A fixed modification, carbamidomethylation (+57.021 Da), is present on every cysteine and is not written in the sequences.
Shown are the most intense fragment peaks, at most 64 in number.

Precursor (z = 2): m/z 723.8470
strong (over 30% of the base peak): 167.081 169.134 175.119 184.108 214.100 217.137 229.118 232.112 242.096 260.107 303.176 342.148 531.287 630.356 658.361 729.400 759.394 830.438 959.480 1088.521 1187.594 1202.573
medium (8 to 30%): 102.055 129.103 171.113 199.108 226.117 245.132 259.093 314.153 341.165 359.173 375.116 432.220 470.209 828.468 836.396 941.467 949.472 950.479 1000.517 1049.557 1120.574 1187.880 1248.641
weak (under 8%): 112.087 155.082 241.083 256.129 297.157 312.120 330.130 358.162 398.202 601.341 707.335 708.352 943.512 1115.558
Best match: QMVEEAEVVEGAR
Conf.: near certain, 99%
Modifications: none | Elemental formula: C59H99N17O23S | Intensity explained: 53% | Bond coverage: 10 of 12 | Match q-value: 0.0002 | Order not fixed by the main ion series: Q1-M2, G11-A12
Annotated peaks:
E immonium 102.055
R-NH3 immonium 112.087
y1 175.119
VE internal 229.118
a2 232.112
EE-H2O internal 241.083
b2-H2O 242.096
EE internal 259.093
b2 260.107
y3 303.176
EEA-H2O internal 312.120
EEA internal 330.130
b3-H2O 341.165
b3-NH3 342.148
VEE internal 358.162
b3 359.173
y4 432.220
b4-H2O 470.209
y5 531.287
y6 630.356
y7 759.394
y8 830.438
y9-H2O 941.467
y9 959.480
y10 1088.521
y11 1187.594
Further peaks fit a co-eluting peptide: LMSDGDVAGGINAAR (2+), giving b2 245.132, y6 601.341, y7 658.361, y8 729.400, y9 828.468, y11 1000.517, y13 1202.573

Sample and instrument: The sample was obtained from Microbacterium sp. Sample conditions: strain: HG3. Digestion protease: trypsin. Spectra from Q Exactive HF.